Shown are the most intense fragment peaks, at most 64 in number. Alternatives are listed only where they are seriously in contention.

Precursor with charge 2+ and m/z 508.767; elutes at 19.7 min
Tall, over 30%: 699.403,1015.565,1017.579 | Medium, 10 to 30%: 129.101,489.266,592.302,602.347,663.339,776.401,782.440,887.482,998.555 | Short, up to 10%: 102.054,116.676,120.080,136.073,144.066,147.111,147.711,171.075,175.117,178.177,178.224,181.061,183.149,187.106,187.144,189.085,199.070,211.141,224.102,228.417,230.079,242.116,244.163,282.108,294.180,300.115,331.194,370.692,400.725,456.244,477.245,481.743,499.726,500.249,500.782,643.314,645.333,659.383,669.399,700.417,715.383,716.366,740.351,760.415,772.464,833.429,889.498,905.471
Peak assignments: 147.111 (y1); 244.163 (y2); 331.194 (y3); 489.266 (y5); 602.347 (y6); 699.403 (y7); 400.725 (y8++); 887.482 (y9); 129.101 (y1-H2O); 782.440 (y8-H2O); 199.070 (b2-H2O); 300.115 (b3-H2O); 102.054 (a1); 189.085 (a2); 500.249 (p-NH3++); 456.244 (internal PLSAS)
Proposed sequence: ESTPLSASPK, 0.99
Modifications: none | Molecular formula: C43H73N11O17 | Monoisotopic mass: 1015.5186 Da | Share of listed intensity explained: 43% | Bonds covered: 8 of 9 | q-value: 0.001

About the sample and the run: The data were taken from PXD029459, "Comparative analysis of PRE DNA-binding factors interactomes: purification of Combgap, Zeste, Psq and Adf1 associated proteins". organism=Drosophila melanogaster. Sample conditions: strain: S2 cells; material: nuclear extract; extract: immunoprecipitation eluate. The peptides come from proteins digested with trypsin. Recorded on Orbitrap Fusion Lumos.